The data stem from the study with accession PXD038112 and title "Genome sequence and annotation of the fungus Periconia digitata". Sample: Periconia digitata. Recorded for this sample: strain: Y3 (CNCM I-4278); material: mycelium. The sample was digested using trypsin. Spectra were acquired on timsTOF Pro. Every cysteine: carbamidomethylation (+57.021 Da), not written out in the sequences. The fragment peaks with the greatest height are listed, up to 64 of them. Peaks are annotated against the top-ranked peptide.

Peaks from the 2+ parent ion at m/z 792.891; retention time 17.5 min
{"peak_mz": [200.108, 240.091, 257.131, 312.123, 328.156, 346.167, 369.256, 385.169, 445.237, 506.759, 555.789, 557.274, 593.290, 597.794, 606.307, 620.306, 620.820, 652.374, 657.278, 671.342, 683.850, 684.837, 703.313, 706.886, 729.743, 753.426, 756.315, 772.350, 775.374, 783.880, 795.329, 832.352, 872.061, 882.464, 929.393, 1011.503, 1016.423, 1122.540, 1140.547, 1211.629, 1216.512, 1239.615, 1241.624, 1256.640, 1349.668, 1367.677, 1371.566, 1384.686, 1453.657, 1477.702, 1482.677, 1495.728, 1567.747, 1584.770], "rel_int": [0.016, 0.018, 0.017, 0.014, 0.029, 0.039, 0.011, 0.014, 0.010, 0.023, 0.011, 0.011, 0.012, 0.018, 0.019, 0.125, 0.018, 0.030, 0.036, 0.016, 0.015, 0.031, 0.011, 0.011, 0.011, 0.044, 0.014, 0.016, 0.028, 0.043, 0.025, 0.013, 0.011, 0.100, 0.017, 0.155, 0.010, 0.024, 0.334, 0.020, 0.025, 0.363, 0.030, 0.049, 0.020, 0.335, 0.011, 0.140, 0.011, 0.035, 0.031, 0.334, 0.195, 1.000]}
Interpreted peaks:
346.167 → y3 +QQA
445.237 → y4 +V
703.313 → y6 +EE
832.352 → y7 +E
1216.512 → y11
369.256 → b3 +IVR
652.374 → b6 +PDA
753.426 → b7 +T
882.464 → b8 +E
1011.503 → b9 +E
1140.547 → b10 +E
1239.615 → b11 +V
620.306 → b11 2+
1367.677 → b12 +Q
1495.728 → b13 +Q
1453.657 → y13-H2O
1122.540 → b10-H2O
1349.668 → b12-H2O
1477.702 → b13-H2O
783.880 → precursor-H2O 2+
1584.770 → precursor
385.169 → internal-PDAT
Ranking:
- IVRPDATEEEVQQA [0.99]
Modified residues: none
Molecular formula: C66H109N19O26
Theoretical neutral mass: 1583.7791 Da
Protein: t-SNARE coiled-coil homology domain-containing protein (PDIGIT_LOCUS8961, A0A9W4UG63)
Species: Periconia digitata
Precursor neutral mass: 1583.767 Da
Cleavage: one end was not made by the enzyme